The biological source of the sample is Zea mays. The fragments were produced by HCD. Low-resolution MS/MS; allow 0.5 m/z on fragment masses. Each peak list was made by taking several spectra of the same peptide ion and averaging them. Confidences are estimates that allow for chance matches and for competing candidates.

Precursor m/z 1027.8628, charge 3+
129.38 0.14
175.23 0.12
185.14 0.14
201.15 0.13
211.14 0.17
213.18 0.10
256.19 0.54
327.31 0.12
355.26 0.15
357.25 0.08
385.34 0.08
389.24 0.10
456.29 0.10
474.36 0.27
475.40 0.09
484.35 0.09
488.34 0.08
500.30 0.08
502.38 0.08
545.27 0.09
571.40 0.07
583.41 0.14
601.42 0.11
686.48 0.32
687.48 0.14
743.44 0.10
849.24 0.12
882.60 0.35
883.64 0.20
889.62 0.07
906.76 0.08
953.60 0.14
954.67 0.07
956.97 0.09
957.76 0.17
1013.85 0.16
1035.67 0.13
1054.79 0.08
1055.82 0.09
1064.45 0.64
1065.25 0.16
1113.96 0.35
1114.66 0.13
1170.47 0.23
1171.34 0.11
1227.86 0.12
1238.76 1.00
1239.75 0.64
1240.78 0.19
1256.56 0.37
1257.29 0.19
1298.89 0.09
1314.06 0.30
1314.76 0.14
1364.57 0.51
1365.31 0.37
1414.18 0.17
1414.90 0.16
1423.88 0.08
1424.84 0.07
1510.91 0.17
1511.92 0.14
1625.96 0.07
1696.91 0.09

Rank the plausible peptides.
1. AAIVTDGDLVTLTDADSGKPSTAPVPDLWR [99%]

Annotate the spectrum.
175.23	y1
256.19	b3
327.31	a4
355.26	b4
456.29	b5
474.36	y3
475.40	y3 isotope
686.48	y5
687.48	y5 isotope
743.44	b8
849.24	y16++
882.60	y7
883.64	y7 isotope
906.76	y17++
953.60	y8
954.67	y8 isotope
956.97	y18++
1013.85	y19++
1054.79	y9
1064.45	y20++
1113.96	y21++
1170.47	y22++
1227.86	y23++
1238.76	y11
1239.75	y11 isotope
1256.56	y24++
1314.06	y25++
1364.57	y26++
1414.18	y27++
1423.88	y13
1424.84	y13 isotope
1510.91	y14
1511.92	y14 isotope
1625.96	y15
1696.91	y16

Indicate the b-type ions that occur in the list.
b3, b4, b5 and b8.

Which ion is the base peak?
What appears at m/z 1238.76 is y11, namely the last 11 residues (PSTAPVPDLWR), charge 1+.

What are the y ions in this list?
y1, y3, y5, y7, y8, y9, y11, y13, y14, y15, y16, y17, y18, y19, y20, y21, y22, y23, y24, y25, y26 and y27.